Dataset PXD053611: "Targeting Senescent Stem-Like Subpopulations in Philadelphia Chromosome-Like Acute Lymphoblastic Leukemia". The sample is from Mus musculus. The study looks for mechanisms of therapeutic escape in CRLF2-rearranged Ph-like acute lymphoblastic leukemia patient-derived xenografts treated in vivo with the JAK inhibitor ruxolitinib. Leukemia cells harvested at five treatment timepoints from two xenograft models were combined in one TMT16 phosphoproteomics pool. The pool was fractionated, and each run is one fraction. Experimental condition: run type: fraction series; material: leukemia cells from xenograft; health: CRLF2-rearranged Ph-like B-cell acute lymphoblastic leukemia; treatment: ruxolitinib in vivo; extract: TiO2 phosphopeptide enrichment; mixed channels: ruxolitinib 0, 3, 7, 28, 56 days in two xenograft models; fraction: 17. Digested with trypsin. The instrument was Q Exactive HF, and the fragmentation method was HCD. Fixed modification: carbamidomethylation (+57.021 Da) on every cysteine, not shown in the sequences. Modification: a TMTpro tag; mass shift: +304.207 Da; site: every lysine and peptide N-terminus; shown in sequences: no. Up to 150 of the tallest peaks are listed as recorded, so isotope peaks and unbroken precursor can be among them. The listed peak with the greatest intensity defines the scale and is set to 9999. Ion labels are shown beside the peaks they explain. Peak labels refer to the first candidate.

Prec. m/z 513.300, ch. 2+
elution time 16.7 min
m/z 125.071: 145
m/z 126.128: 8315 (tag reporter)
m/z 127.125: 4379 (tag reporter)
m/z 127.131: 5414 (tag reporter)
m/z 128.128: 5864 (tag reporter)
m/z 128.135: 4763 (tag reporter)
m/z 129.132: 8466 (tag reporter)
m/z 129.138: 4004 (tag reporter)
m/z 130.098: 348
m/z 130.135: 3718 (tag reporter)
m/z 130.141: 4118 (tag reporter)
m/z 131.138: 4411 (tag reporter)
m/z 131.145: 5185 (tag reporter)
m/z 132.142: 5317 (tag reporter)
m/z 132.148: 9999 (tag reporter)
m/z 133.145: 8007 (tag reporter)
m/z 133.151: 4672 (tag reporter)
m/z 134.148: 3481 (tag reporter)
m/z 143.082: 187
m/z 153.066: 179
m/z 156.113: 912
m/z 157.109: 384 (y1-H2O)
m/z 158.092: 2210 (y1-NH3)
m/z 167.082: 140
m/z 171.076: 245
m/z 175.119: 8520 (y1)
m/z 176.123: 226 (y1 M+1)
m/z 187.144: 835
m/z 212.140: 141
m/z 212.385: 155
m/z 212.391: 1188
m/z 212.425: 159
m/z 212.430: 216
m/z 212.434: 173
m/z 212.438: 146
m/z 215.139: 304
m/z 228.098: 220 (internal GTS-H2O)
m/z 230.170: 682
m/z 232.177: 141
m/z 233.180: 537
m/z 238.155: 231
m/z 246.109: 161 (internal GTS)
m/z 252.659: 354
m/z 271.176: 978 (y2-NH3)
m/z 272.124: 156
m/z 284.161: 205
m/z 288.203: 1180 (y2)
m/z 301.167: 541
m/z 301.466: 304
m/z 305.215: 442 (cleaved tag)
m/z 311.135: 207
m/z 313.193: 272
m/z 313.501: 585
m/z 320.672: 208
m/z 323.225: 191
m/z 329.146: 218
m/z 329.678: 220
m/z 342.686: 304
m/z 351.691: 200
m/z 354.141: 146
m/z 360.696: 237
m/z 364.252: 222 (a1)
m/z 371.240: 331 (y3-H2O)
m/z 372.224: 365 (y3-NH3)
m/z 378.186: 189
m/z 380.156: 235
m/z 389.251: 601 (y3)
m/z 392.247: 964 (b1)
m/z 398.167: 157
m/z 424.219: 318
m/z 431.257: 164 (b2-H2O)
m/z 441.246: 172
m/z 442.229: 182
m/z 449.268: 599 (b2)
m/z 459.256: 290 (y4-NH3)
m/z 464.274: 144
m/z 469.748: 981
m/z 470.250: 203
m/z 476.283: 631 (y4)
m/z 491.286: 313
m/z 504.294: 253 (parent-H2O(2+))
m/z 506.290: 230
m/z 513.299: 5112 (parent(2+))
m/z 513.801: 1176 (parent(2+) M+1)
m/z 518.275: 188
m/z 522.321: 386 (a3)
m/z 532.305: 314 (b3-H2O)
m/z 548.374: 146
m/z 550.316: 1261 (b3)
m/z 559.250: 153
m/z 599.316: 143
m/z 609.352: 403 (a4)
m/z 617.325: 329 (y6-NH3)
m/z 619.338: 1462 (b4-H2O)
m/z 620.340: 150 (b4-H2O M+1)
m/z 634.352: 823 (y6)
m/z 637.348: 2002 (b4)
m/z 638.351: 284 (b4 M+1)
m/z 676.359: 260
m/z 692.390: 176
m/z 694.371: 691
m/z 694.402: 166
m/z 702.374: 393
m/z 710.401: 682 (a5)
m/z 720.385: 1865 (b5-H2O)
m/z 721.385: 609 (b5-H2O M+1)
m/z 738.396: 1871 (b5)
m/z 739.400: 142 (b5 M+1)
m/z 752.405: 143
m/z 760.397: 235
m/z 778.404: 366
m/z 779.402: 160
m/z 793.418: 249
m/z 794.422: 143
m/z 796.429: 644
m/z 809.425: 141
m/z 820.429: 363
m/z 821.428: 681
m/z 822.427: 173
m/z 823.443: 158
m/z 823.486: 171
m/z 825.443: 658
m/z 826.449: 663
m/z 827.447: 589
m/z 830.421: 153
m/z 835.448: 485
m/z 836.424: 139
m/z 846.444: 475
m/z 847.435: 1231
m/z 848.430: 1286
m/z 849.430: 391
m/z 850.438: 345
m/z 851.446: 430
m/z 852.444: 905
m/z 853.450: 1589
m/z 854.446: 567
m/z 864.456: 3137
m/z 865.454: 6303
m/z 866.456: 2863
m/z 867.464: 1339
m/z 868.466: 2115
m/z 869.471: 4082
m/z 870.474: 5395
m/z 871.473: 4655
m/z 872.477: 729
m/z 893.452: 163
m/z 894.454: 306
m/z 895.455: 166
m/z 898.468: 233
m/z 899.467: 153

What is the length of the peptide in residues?
Residue count: 7.

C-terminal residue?
R (arginine).

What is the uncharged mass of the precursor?
1024.585 Da; that is (m/z − 1.00728) times 2.

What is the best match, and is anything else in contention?
SGTSTLR 0.99